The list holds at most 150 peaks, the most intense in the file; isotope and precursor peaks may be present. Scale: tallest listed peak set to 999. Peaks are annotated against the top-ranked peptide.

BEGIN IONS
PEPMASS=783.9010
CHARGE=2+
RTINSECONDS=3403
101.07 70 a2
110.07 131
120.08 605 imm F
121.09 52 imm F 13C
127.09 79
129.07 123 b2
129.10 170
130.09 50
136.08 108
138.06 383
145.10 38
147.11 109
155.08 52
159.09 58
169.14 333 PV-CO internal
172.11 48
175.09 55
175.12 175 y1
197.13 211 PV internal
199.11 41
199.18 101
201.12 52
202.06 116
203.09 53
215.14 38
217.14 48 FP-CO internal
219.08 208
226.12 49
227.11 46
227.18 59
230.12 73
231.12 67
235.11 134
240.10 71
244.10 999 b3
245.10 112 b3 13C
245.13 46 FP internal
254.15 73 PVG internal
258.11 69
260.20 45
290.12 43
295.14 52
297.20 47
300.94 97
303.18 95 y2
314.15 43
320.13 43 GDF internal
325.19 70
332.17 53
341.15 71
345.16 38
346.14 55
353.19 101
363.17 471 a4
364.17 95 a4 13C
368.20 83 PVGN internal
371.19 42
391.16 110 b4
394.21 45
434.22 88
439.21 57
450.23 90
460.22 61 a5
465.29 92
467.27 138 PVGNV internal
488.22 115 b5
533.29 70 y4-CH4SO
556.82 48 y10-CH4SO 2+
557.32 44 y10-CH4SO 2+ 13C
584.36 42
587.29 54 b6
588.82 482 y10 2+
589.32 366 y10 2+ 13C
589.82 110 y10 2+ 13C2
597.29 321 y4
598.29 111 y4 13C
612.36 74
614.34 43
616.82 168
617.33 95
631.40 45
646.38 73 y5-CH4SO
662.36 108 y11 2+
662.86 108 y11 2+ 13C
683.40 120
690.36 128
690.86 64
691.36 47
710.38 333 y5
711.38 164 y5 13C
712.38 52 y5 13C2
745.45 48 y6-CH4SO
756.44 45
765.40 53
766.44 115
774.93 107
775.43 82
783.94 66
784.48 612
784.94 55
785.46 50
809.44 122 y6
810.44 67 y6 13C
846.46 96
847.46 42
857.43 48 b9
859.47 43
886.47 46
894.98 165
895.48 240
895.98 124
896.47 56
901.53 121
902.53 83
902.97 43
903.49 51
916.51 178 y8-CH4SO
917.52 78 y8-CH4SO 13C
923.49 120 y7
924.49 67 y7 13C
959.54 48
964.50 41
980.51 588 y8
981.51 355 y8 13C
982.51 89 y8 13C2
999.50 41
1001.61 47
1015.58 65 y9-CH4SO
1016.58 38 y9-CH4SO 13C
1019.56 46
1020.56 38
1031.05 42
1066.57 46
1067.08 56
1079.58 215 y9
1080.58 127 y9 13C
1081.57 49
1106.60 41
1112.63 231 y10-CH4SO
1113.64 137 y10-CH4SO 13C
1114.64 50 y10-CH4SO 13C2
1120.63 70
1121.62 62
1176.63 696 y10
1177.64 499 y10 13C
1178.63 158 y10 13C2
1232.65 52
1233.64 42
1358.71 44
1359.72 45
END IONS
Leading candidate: AGDFPVGNVIFM[Oxidation]QR (prob. 99%)
Modified residues: oxidation on M12
Formula: C70H107N19O20S
Calculated monoisotopic mass: 1565.7660 Da
Precursor error: +13.6 ppm
Cleavages seen: 11 of 13
Source protein: VOC family protein (KII88_01870, A0AB35FXA3)
Precursor neutral mass: 1565.787 Da

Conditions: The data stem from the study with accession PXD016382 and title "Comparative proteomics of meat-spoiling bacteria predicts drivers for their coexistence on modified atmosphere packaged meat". Experimental condition: material: bacterial cells; medium: meat simulation medium; time: exponential growth phase. Protein digestion was performed with trypsin. Precursors were fragmented using HCD; instrument: Q Exactive HF-X.